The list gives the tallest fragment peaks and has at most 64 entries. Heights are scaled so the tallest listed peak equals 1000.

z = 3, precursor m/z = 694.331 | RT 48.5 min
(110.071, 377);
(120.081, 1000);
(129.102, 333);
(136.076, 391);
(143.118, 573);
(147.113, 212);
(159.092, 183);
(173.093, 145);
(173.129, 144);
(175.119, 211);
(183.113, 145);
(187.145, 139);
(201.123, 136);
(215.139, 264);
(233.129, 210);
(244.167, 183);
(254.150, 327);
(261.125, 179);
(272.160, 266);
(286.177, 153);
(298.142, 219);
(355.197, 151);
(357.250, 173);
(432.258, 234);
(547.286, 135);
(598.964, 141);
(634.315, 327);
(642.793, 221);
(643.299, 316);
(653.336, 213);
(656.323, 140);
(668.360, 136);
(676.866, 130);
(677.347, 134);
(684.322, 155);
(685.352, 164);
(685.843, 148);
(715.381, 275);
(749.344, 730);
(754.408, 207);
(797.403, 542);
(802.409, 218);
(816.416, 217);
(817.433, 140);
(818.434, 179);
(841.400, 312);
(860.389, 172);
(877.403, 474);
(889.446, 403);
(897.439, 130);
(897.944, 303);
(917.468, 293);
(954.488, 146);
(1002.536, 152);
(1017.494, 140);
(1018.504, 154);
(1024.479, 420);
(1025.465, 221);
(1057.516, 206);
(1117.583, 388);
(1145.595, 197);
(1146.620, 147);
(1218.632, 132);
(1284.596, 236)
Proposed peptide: ITGLDPAEPYFQDSDASVR
Confidence: 0.99
Next best: nothing close
Modifications: none
Theoretical neutral mass: 2079.9749 Da
Explained intensity: 48%
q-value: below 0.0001
Measured neutral mass: 2079.971 Da
Order not fixed by the main ion series: I1-T2, L4-A7, P9-Y10, A16-V18
Peak identities:
(110.071, 377) [?];
(120.081, 1000) [Imm-F];
(129.102, 333) [?];
(136.076, 391) [Imm-Y];
(143.118, 573) [?];
(147.113, 212) [?];
(159.092, 183) [?];
(173.093, 145) [?];
(173.129, 144) [?];
(175.119, 211) [y1];
(183.113, 145) [?];
(187.145, 139) [a2];
(201.123, 136) [?];
(215.139, 264) [b2];
(233.129, 210) [int PY-CO];
(244.167, 183) [a3];
(254.150, 327) [b3-H2O];
(261.125, 179) [int PY];
(272.160, 266) [b3];
(286.177, 153) [?];
(298.142, 219) [int PAE];
(355.197, 151) [?];
(357.250, 173) [?];
(432.258, 234) [y4];
(547.286, 135) [y5];
(598.964, 141) [?];
(634.315, 327) [y6];
(642.793, 221) [y11++];
(643.299, 316) [y11++ 13C];
(653.336, 213) [?];
(656.323, 140) [?];
(668.360, 136) [b7];
(676.866, 130) [?];
(677.347, 134) [?];
(684.322, 155) [?];
(685.352, 164) [?];
(685.843, 148) [?];
(715.381, 275) [?];
(749.344, 730) [y7];
(754.408, 207) [?];
(797.403, 542) [b8];
(802.409, 218) [?];
(816.416, 217) [?];
(817.433, 140) [?];
(818.434, 179) [?];
(841.400, 312) [?];
(860.389, 172) [y8-NH3];
(877.403, 474) [y8];
(889.446, 403) [?];
(897.439, 130) [?];
(897.944, 303) [?];
(917.468, 293) [?];
(954.488, 146) [?];
(1002.536, 152) [?];
(1017.494, 140) [?];
(1018.504, 154) [?];
(1024.479, 420) [y9];
(1025.465, 221) [?];
(1057.516, 206) [b10];
(1117.583, 388) [?];
(1145.595, 197) [?];
(1146.620, 147) [?];
(1218.632, 132) [?];
(1284.596, 236) [y11]

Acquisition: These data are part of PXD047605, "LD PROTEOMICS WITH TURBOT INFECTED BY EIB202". Sample organism: Scophthalmus maximus. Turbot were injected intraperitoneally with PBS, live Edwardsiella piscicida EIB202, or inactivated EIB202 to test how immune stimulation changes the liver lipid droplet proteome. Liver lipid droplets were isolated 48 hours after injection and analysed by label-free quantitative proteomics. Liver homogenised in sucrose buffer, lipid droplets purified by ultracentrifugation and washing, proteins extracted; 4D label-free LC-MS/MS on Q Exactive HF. Experimental condition: material: liver lipid droplets; time: 48 hours post-injection; treatment: PBS injection (control). The proteins were cleaved with trypsin. Fragmentation was carried out by HCD, with Q Exactive HF as the instrument.